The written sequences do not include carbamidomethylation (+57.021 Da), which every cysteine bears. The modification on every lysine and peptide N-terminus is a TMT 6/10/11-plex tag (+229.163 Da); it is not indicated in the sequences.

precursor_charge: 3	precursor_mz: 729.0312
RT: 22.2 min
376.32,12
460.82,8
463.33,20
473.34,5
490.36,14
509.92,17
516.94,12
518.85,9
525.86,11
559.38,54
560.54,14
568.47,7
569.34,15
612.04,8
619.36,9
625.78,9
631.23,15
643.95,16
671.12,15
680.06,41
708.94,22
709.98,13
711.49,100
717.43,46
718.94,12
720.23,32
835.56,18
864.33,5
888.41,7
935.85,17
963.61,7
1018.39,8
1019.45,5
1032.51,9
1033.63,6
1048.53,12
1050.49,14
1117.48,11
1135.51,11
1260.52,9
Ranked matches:
* AVAS(+79.97)PEATVSQTDENK | 99%
Formula: C83[13C]8H152N21[15N]2O36P; Matched intensity: 32%; Backbone bonds with an ion: 9 of 15; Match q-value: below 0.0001
Fragment matches:
| m/z | ion |
|---|---|
| 376.32 | y1 |
| 473.34 | y2-NH3 |
| 490.36 | y2 |
| 509.92 | b8-H2O(2+) |
| 518.85 | b8(2+) |
| 525.86 | y7(2+) |
| 559.38 | b9-H2O(2+) |
| 568.47 | b9(2+) |
| 612.04 | b10(2+) |
| 619.36 | y3 |
| 625.78 | y9(2+) |
| 835.56 | y5 |
| 864.33 | b6 |
| 963.61 | y6 |
| 1032.51 | y7-H2O |
| 1050.49 | y7 |
| 1135.51 | b9 |

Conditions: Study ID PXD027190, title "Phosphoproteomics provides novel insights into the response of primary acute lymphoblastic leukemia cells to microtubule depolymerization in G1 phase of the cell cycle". The material is from Homo sapiens. Sample details: strain: ALL-5 primary acute lymphoblastic leukemia cells; material: cells (G1 phase, elutriated); health: acute lymphoblastic leukemia; medium: Iscove's Modified Dulbecco's Medium with supplements; extract: phosphopeptide enriched (TiO2 and Fe-NTA). Protease for the digest: trypsin. Analysis was carried out on Orbitrap Fusion Lumos. Fragment masses are of low resolution, good to about 0.5 m/z.